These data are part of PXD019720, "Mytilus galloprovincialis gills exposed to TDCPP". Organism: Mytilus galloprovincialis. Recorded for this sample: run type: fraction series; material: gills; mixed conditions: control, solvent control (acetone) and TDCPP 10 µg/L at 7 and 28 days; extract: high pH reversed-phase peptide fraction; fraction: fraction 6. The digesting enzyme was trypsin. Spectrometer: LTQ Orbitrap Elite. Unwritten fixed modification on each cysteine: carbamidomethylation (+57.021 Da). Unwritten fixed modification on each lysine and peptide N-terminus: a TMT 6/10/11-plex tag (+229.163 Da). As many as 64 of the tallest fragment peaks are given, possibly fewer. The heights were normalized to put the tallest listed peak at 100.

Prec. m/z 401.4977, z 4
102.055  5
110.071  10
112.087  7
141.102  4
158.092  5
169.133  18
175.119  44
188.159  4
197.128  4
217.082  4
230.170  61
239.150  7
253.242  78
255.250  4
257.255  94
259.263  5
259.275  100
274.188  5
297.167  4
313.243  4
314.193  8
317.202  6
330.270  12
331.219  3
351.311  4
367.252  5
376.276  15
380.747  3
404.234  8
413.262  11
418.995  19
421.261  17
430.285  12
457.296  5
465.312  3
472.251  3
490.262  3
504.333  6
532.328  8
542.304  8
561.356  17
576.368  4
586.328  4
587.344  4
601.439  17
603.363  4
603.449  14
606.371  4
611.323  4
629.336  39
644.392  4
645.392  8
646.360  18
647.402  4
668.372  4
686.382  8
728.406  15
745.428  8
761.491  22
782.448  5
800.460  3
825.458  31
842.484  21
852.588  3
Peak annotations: imm(E) = 102.055, imm(R-NH3) = 112.087, y1-NH3 = 158.092, y1 = 175.119, tag ion = 230.170, y2-NH3 = 314.193, b1 = 317.202, y2 = 331.219, b2 = 404.234, y3-NH3 = 413.262, b4-NH3^2 = 421.261, y3 = 430.285, internal SEVR = 472.251, y4-NH3 = 542.304, b7^2 = 587.344, y5-NH3 = 629.336, y5 = 646.360, internal PVSEVR = 668.372, y6-NH3 = 728.406, y6 = 745.428, b3 = 761.491, y7-NH3 = 825.458, y7 = 842.484
Interpretation: SSKPVSEVRR (0.99)
Mods: only the fixed ones
Elemental formula: C63[13C]8H125N19[15N]2O20
Calculated monoisotopic mass: 1601.9619 Da
Error: -0.1 ppm
Share of listed intensity explained: 40%
Bond coverage: 8 of 9
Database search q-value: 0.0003
Measured neutral mass: 1601.962 Da